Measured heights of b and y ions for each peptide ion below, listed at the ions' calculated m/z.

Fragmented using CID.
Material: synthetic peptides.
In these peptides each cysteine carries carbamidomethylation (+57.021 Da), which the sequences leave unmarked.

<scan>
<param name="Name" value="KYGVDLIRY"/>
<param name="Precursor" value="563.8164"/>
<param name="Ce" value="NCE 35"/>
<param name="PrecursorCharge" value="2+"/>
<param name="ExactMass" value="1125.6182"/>
<peaks>
<peak mz="182.081" intensity="5" annotation="y1"/>
<peak mz="292.166" intensity="9" annotation="b2"/>
<peak mz="338.182" intensity="9" annotation="y2"/>
<peak mz="349.187" intensity="2" annotation="b3"/>
<peak mz="448.255" intensity="7" annotation="b4"/>
<peak mz="451.266" intensity="10" annotation="y3"/>
<peak mz="473.279" intensity="32" annotation="b8^2+"/>
<peak mz="499.769" intensity="2" annotation="y8^2+"/>
<peak mz="676.366" intensity="3" annotation="b6"/>
<peak mz="679.377" intensity="32" annotation="y5"/>
<peak mz="778.446" intensity="8" annotation="y6"/>
<peak mz="789.451" intensity="6" annotation="b7"/>
<peak mz="835.467" intensity="92" annotation="y7"/>
<peak mz="945.552" intensity="7" annotation="b8"/>
<peak mz="998.531" intensity="100" annotation="y8"/>
</peaks>
</scan>

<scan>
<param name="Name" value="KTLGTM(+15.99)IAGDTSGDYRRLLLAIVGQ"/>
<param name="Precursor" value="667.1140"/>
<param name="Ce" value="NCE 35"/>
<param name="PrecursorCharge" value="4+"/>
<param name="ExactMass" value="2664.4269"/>
<peaks>
<peak mz="204.098" intensity="3" annotation="y2"/>
<peak mz="303.166" intensity="3" annotation="y3"/>
<peak mz="416.733" intensity="3" annotation="b8^2+"/>
<peak mz="648.339" intensity="5" annotation="b6"/>
<peak mz="651.406" intensity="3" annotation="y11^2+"/>
<peak mz="727.056" intensity="3" annotation="b20^3+"/>
<peak mz="737.430" intensity="3" annotation="y13^2+"/>
<peak mz="750.735" intensity="7" annotation="b21^3+"/>
<peak mz="761.423" intensity="5" annotation="b7"/>
<peak mz="780.946" intensity="2" annotation="y14^2+"/>
<peak mz="821.453" intensity="2" annotation="b23^3+"/>
<peak mz="831.470" intensity="3" annotation="y15^2+"/>
<peak mz="832.460" intensity="2" annotation="b8"/>
<peak mz="840.460" intensity="100" annotation="b24^3+"/>
<peak mz="846.451" intensity="3" annotation="y24^3+"/>
<peak mz="889.481" intensity="5" annotation="b9"/>
<peak mz="917.495" intensity="37" annotation="y17^2+"/>
<peak mz="953.013" intensity="8" annotation="y18^2+"/>
<peak mz="1009.555" intensity="2" annotation="y19^2+"/>
</peaks>
</scan>

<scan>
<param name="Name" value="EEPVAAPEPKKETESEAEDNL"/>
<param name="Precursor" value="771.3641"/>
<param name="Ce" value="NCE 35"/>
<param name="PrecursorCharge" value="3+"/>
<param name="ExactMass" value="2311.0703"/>
<peaks>
<peak mz="259.092" intensity="4" annotation="b2"/>
<peak mz="361.172" intensity="1" annotation="y3"/>
<peak mz="490.214" intensity="3" annotation="y4"/>
<peak mz="526.251" intensity="1" annotation="b5"/>
<peak mz="561.251" intensity="1" annotation="y5"/>
<peak mz="597.288" intensity="4" annotation="b6"/>
<peak mz="696.828" intensity="4" annotation="y12^2+"/>
<peak mz="745.354" intensity="6" annotation="y13^2+"/>
<peak mz="858.402" intensity="44" annotation="y15^2+"/>
<peak mz="876.420" intensity="4" annotation="b16^2+"/>
<peak mz="893.921" intensity="37" annotation="y16^2+"/>
<peak mz="911.939" intensity="3" annotation="b17^2+"/>
<peak mz="920.436" intensity="6" annotation="b9"/>
<peak mz="929.439" intensity="28" annotation="y17^2+"/>
<peak mz="976.460" intensity="4" annotation="b18^2+"/>
<peak mz="978.973" intensity="4" annotation="y18^2+"/>
<peak mz="1027.500" intensity="100" annotation="y19^2+"/>
<peak mz="1033.974" intensity="6" annotation="b19^2+"/>
<peak mz="1090.995" intensity="15" annotation="b20^2+"/>
<peak mz="1092.021" intensity="7" annotation="y20^2+"/>
</peaks>
</scan>

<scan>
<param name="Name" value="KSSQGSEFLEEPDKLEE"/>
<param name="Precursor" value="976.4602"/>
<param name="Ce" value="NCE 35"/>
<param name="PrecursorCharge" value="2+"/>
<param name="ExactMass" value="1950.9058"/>
<peaks>
<peak mz="390.187" intensity="2" annotation="y3"/>
<peak mz="431.225" intensity="1" annotation="b4"/>
<peak mz="488.246" intensity="2" annotation="b5"/>
<peak mz="518.282" intensity="16" annotation="y4"/>
<peak mz="547.262" intensity="5" annotation="b10^2+"/>
<peak mz="575.278" intensity="2" annotation="b6"/>
<peak mz="633.309" intensity="3" annotation="y5"/>
<peak mz="660.309" intensity="1" annotation="b12^2+"/>
<peak mz="704.321" intensity="10" annotation="b7"/>
<peak mz="717.823" intensity="1" annotation="b13^2+"/>
<peak mz="730.362" intensity="67" annotation="y6"/>
<peak mz="781.870" intensity="3" annotation="b14^2+"/>
<peak mz="825.381" intensity="4" annotation="y14^2+"/>
<peak mz="838.412" intensity="54" annotation="b15^2+"/>
<peak mz="851.389" intensity="12" annotation="b8"/>
<peak mz="859.404" intensity="20" annotation="y7"/>
<peak mz="868.897" intensity="2" annotation="y15^2+"/>
<peak mz="902.934" intensity="63" annotation="b16^2+"/>
<peak mz="912.413" intensity="14" annotation="y16^2+"/>
<peak mz="964.473" intensity="14" annotation="b9"/>
<peak mz="988.447" intensity="7" annotation="y8"/>
<peak mz="1093.516" intensity="50" annotation="b10"/>
<peak mz="1101.531" intensity="18" annotation="y9"/>
<peak mz="1222.559" intensity="100" annotation="b11"/>
<peak mz="1248.599" intensity="18" annotation="y10"/>
<peak mz="1319.611" intensity="2" annotation="b12"/>
<peak mz="1377.642" intensity="4" annotation="y11"/>
<peak mz="1434.638" intensity="26" annotation="b13"/>
<peak mz="1464.674" intensity="5" annotation="y12"/>
<peak mz="1521.696" intensity="11" annotation="y13"/>
<peak mz="1562.733" intensity="7" annotation="b14"/>
<peak mz="1649.754" intensity="1" annotation="y14"/>
<peak mz="1675.817" intensity="1" annotation="b15"/>
<peak mz="1736.786" intensity="6" annotation="y15"/>
<peak mz="1823.818" intensity="8" annotation="y16"/>
</peaks>
</scan>

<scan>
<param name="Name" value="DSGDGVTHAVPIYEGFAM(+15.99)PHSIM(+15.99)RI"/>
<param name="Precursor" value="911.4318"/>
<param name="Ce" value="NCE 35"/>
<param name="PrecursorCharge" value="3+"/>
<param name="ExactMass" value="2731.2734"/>
<peaks>
<peak mz="386.710" intensity="3" annotation="y6^2+"/>
<peak mz="435.238" intensity="10" annotation="y3"/>
<peak mz="508.754" intensity="7" annotation="y8^2+"/>
<peak mz="531.205" intensity="3" annotation="b6"/>
<peak mz="544.273" intensity="3" annotation="y9^2+"/>
<peak mz="548.323" intensity="3" annotation="y4"/>
<peak mz="632.252" intensity="3" annotation="b7"/>
<peak mz="635.354" intensity="13" annotation="y5"/>
<peak mz="646.318" intensity="10" annotation="y11^2+"/>
<peak mz="749.844" intensity="10" annotation="b15^2+"/>
<peak mz="769.311" intensity="17" annotation="b8"/>
<peak mz="772.413" intensity="3" annotation="y6"/>
<peak mz="792.371" intensity="10" annotation="y13^2+"/>
<peak mz="823.378" intensity="13" annotation="b16^2+"/>
<peak mz="840.348" intensity="27" annotation="b9"/>
<peak mz="848.913" intensity="7" annotation="y14^2+"/>
<peak mz="858.897" intensity="13" annotation="b17^2+"/>
<peak mz="869.466" intensity="100" annotation="y7"/>
<peak mz="897.439" intensity="43" annotation="y15^2+"/>
<peak mz="932.415" intensity="7" annotation="b18^2+"/>
<peak mz="939.417" intensity="53" annotation="b10"/>
<peak mz="946.974" intensity="7" annotation="y16^2+"/>
<peak mz="982.492" intensity="20" annotation="y17^2+"/>
<peak mz="1016.502" intensity="13" annotation="y8"/>
<peak mz="1036.469" intensity="7" annotation="b11"/>
<peak mz="1049.470" intensity="13" annotation="b20^2+"/>
<peak mz="1051.021" intensity="17" annotation="y18^2+"/>
<peak mz="1087.539" intensity="10" annotation="y9"/>
<peak mz="1092.986" intensity="3" annotation="b21^2+"/>
<peak mz="1101.545" intensity="30" annotation="y19^2+"/>
<peak mz="1149.553" intensity="13" annotation="b12"/>
<peak mz="1151.080" intensity="10" annotation="y20^2+"/>
<peak mz="1291.629" intensity="7" annotation="y11"/>
<peak mz="1312.617" intensity="3" annotation="b13"/>
<peak mz="1441.659" intensity="7" annotation="b14"/>
</peaks>
</scan>

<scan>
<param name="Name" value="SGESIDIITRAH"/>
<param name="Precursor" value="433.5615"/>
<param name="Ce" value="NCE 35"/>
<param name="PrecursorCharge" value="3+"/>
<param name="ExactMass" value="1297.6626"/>
<peaks>
<peak mz="145.061" intensity="12" annotation="b2"/>
<peak mz="156.077" intensity="2" annotation="y1"/>
<peak mz="227.114" intensity="1" annotation="y2"/>
<peak mz="242.635" intensity="2" annotation="y4^2+"/>
<peak mz="274.103" intensity="9" annotation="b3"/>
<peak mz="299.177" intensity="7" annotation="y5^2+"/>
<peak mz="355.719" intensity="12" annotation="y6^2+"/>
<peak mz="361.135" intensity="4" annotation="b4"/>
<peak mz="383.215" intensity="2" annotation="y3"/>
<peak mz="413.233" intensity="15" annotation="y7^2+"/>
<peak mz="469.775" intensity="20" annotation="y8^2+"/>
<peak mz="474.219" intensity="1" annotation="b5"/>
<peak mz="484.263" intensity="10" annotation="y4"/>
<peak mz="513.291" intensity="100" annotation="y9^2+"/>
<peak mz="536.785" intensity="2" annotation="b10^2+"/>
<peak mz="572.304" intensity="2" annotation="b11^2+"/>
<peak mz="577.812" intensity="89" annotation="y10^2+"/>
<peak mz="589.246" intensity="3" annotation="b6"/>
<peak mz="597.347" intensity="11" annotation="y5"/>
<peak mz="606.323" intensity="22" annotation="y11^2+"/>
<peak mz="702.330" intensity="2" annotation="b7"/>
<peak mz="710.431" intensity="1" annotation="y6"/>
<peak mz="825.458" intensity="1" annotation="y7"/>
</peaks>
</scan>

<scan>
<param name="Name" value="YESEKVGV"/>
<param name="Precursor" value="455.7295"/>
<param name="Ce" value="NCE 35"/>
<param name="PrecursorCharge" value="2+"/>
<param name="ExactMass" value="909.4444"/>
<peaks>
<peak mz="175.108" intensity="2" annotation="y2"/>
<peak mz="201.639" intensity="7" annotation="y4^2+"/>
<peak mz="266.160" intensity="5" annotation="y5^2+"/>
<peak mz="293.113" intensity="50" annotation="b2"/>
<peak mz="380.145" intensity="3" annotation="b3"/>
<peak mz="397.190" intensity="2" annotation="b7^2+"/>
<peak mz="402.271" intensity="3" annotation="y4"/>
<peak mz="531.314" intensity="4" annotation="y5"/>
<peak mz="618.346" intensity="100" annotation="y6"/>
<peak mz="736.351" intensity="3" annotation="b6"/>
<peak mz="747.388" intensity="4" annotation="y7"/>
<peak mz="793.373" intensity="1" annotation="b7"/>
</peaks>
</scan>